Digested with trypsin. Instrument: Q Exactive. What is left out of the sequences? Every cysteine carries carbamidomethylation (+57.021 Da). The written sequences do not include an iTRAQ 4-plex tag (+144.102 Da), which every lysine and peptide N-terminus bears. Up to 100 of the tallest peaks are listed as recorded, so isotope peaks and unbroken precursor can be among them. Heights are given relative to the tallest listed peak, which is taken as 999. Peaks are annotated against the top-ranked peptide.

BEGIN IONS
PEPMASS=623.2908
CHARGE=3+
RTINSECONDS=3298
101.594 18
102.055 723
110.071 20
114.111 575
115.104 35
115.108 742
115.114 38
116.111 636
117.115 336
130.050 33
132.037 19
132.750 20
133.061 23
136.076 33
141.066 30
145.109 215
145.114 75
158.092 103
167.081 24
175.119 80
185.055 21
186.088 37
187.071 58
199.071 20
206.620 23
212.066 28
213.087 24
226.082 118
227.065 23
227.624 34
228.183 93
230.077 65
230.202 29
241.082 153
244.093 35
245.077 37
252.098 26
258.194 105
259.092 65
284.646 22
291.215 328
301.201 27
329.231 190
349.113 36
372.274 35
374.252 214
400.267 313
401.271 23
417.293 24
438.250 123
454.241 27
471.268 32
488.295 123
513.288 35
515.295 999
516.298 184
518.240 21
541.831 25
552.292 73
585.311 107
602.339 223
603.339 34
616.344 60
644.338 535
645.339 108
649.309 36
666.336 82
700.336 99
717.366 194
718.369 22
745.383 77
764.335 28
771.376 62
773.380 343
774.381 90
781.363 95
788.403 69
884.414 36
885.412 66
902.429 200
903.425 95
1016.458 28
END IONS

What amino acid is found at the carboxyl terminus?
Lysine, K.

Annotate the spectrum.
291.215 is y1 +K, 438.250 is y2 +M[Oxidation], 552.292 is y3 +N, 666.336 is y4 +N, 781.363 is y5 +D, 258.194 is b1 +L, 329.231 is b2 +A, 400.267 is b3 +A, 515.295 is b4 +D, 644.338 is b5 +E, 773.380 is b6 +E, 902.429 is b7 +E, 1016.458 is b8 +N, 374.252 is y2-CH4SO, 488.295 is y3-CH4SO, 602.339 is y4-CH4SO, 649.309 is y4-NH3, 717.366 is y5-CH4SO, 764.335 is y5-NH3, 788.403 is y6-CH4SO, 884.414 is b7-H2O, 372.274 is a3, 616.344 is a5, 745.383 is a6, 158.092 is NA-CO internal, 186.088 is NA internal, 187.071 is AD internal, 226.082 is EN-H2O internal, 227.065 is DE-H2O internal, 230.077 is DN internal, 241.082 is EE-H2O internal, 244.093 is EN internal, 245.077 is DE internal, 259.092 is EE internal, 102.055 is imm E, 145.109 is whole tag, 114.111 is reporter, 115.104 is reporter, 115.108 is reporter, 115.114 is reporter, 116.111 is reporter, 117.115 is reporter, 401.271 is b3 M+1, 516.298 is b4 M+1, 603.339 is y4-CH4SO M+1, 645.339 is b5 M+1, 718.369 is y5-CH4SO M+1, 774.381 is b6 M+1, 903.425 is b7 M+1

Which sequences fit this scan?
LAADEEENADNNM[Oxidation]K
Posterior probability: 99%
Alternatives: n/a

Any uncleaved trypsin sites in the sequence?
Missed sites: 0.

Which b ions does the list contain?
b1, b2, b3, b4, b5, b6, b7 and b8.